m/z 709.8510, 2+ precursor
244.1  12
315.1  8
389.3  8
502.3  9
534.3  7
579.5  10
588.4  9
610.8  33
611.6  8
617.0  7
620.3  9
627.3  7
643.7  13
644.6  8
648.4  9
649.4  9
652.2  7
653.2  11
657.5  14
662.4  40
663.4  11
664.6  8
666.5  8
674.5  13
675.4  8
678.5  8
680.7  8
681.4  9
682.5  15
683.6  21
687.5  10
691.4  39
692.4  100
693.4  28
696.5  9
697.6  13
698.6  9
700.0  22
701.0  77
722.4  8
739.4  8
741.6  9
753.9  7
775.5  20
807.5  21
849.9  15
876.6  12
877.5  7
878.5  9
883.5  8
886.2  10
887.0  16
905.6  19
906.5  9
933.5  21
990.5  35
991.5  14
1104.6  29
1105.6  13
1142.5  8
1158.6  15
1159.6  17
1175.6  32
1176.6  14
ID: DQANGGTIC(+57.02)LELK 99%
Modifications: carbamidomethylation on C9; Molecular formula: C58H99N17O22S; Precursor error: +0.2 ppm; Bonds covered: 10 of 12; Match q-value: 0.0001; Protein match: Pherophorin domain-containing protein (CHLRE_14g620702v5, A0A2K3CY13); Protein positions: 452-464; Species: Chlamydomonas reinhardtii; Measured neutral mass: 1417.687 Da; Order not shown by the fragments: D1-Q2, L12-K13
Peaks accounted for: 244.1 [b2] | 315.1 [b3] | 389.3 [y3] | 502.3 [y4] | 588.4 [y11²⁺] | 627.3 [b7-NH3] | 662.4 [y5] | 663.4 [y5+i] | 701.0 [prec-H2O²⁺] | 739.4 [b8-H2O] | 775.5 [y6] | 876.6 [y7] | 877.5 [y7+i] | 933.5 [y8] | 990.5 [y9] | 991.5 [y9+i] | 1104.6 [y10] | 1105.6 [y10+i] | 1142.5 [b11-NH3] | 1158.6 [y11-NH3] | 1159.6 [b11] | 1175.6 [y11] | 1176.6 [y11+i]

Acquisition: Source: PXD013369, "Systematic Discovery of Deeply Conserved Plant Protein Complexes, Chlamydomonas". Source organism: Chlamydomonas reinhardtii. Native lysis (liquid N2 grinding, freeze-thaw, NP40 buffer, sonication) or CelLytic PN nuclear extraction; SEC (BioSep-SEC-s4000) or mixed-bed ion exchange (PolyWAX-PolyWAX-PolyCAT); trypsin digestion (SP3 or in solution); C18 desalting; 75 min topspeed CID LC-MS/MS on Orbitrap Fusion or Fusion Lumos. Recorded for this sample: run type: fraction series; material: whole cells; fraction: 50. Protease for the digest: trypsin. Fragmentation method: CID. Fragment tolerance: 0.5 m/z.